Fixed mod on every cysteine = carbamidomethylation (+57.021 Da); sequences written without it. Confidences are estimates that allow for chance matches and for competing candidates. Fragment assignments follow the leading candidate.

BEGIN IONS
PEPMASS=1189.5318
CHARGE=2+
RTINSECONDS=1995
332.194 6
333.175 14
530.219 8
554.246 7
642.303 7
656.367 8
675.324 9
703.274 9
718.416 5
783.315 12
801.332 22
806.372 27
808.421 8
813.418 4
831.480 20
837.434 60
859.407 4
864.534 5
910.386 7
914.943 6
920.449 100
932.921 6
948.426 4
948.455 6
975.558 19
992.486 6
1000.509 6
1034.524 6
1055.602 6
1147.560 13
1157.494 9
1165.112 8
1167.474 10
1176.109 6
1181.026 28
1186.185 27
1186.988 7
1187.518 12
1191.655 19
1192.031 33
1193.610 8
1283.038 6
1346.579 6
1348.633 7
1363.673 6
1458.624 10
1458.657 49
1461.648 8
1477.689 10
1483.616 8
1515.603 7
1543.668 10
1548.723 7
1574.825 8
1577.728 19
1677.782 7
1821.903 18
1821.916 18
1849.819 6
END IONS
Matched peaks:
m/z 333.175: y3
m/z 530.219: b5
m/z 675.324: y6
m/z 783.315: b8-H2O
m/z 801.332: b8
m/z 806.372: y7
m/z 1147.560: y10
m/z 1181.026: precursor-NH3²⁺
m/z 1348.633: y12
m/z 1458.657: y13-H2O
m/z 1577.728: y14
ID: TAENNGDVTQNSNQVMNDIGEK
How sure: 90%
Precursor error: +1.6 ppm; Backbone bonds with an ion: 7 of 21; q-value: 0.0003; Order taken from the database: T1-N5, G6-V8, T9-Q10, N11-S12, N13-V15, N17-I19, G20-K22

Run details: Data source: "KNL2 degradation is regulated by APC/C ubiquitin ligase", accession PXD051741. The sample was prepared from Arabidopsis thaliana. Sample details: extract: IgG bead affinity purification, in-gel tryptic digest. The peptides result from digestion with trypsin. The measurements were made on maXis.